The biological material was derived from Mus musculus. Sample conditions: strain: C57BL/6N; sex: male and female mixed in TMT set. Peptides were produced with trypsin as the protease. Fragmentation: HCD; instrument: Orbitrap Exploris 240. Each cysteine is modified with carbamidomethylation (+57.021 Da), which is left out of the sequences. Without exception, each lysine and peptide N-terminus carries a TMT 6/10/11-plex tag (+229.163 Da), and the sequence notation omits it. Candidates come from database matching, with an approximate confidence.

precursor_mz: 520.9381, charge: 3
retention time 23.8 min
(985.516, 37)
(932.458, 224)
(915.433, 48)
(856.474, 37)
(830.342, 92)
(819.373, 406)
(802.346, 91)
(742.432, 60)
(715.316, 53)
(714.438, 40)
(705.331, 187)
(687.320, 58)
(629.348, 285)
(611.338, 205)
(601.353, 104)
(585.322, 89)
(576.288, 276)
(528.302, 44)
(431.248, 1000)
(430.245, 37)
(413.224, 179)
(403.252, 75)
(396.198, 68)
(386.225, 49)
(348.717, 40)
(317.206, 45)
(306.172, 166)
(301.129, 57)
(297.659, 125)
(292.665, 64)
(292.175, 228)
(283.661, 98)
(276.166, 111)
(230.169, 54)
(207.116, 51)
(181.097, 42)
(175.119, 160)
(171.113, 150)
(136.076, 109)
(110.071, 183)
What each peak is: 175.119 is y1 | 276.166 is y2 | 413.224 is y3 | 207.116 is y3^2 | 576.288 is y4 | 705.331 is y5 | 819.373 is y6 | 932.458 is y7 | 317.206 is b1 | 431.248 is b2 | 528.302 is b3 | 629.348 is b4 | 742.432 is b5 | 856.474 is b6 | 985.516 is b7 | 396.198 is y3-NH3 | 687.320 is y5-H2O | 802.346 is y6-NH3 | 915.433 is y7-NH3 | 611.338 is b4-H2O | 403.252 is a2 | 601.353 is a4 | 714.438 is a5 | 301.129 is int. YH | 110.071 is imm H | 136.076 is imm Y | 230.169 is whole tag
Best candidate: SNPTLNEYHTR, 0.99
Chemical formula: C64[13C]4H106N19[15N]O22 | Calculated monoisotopic mass: 1559.7895 Da | Mass error: +1.9 ppm | Backbone bonds with an ion: 10 of 10 | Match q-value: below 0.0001 | Protein's organism: Mus musculus | Residues the ladder does not order: none